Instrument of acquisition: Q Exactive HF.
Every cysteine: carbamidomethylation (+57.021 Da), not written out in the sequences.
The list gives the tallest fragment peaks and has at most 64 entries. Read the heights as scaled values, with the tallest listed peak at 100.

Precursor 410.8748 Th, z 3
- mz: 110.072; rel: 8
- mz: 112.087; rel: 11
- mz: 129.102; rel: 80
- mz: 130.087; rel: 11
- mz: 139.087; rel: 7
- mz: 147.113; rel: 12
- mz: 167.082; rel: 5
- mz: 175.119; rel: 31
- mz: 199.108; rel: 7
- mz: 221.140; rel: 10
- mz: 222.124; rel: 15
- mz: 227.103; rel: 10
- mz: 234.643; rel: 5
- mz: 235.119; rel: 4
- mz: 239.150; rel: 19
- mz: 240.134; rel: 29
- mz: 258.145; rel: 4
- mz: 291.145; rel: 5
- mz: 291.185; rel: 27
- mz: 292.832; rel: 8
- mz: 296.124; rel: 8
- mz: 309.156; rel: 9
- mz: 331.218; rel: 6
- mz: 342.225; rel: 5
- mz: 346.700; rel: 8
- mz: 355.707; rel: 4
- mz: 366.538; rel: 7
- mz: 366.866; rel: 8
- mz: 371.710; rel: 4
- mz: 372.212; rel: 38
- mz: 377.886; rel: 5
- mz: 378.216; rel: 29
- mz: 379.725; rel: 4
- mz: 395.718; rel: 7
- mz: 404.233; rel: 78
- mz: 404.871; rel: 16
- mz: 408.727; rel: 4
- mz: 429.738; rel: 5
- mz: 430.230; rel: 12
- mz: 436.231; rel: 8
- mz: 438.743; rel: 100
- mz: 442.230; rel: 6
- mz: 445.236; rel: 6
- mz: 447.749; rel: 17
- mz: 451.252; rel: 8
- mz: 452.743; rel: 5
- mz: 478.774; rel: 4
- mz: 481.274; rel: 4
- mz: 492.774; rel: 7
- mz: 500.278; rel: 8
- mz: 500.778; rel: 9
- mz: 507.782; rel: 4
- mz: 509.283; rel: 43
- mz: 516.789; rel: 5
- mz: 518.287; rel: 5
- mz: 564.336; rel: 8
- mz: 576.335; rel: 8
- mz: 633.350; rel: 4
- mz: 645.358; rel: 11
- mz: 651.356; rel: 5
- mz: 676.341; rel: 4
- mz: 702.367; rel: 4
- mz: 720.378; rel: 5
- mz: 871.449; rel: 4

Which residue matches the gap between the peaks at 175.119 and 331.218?
Observed difference: 156.099. Matching residue: arginine (R). Residue mass: 156.101.

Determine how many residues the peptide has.
Number of residues: 9.

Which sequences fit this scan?
QKS(ph)PEIHRR
Estimated probability: 99%

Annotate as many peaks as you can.
y1 +R = 175.119, y2 +R = 331.218, y3++ +H = 234.643, y4++ +I = 291.185, y5++ +E = 355.707, y6++ +P = 404.233, y3-NH3 = 451.252, y4-NH3 = 564.336, y5-H2O++ = 346.700, y6-NH3++ = 395.718, y7-H3PO4++ = 438.743, b2-H2O = 239.150, b2-NH3 = 240.134, precursor-H3PO4+++ = 378.216, precursor-H2O+++ = 404.871, int(PE-CO) = 199.108, int(PE) = 227.103, int(PEIHR) = 633.350, immonium H = 110.072, immonium R-NH3 = 112.087

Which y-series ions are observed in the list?
y1, y2, y3, y4, y5 and y6.

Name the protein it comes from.
Bcl-2-associated transcription factor 1 (BCLAF1, Q9NYF8), residues 646 to 654.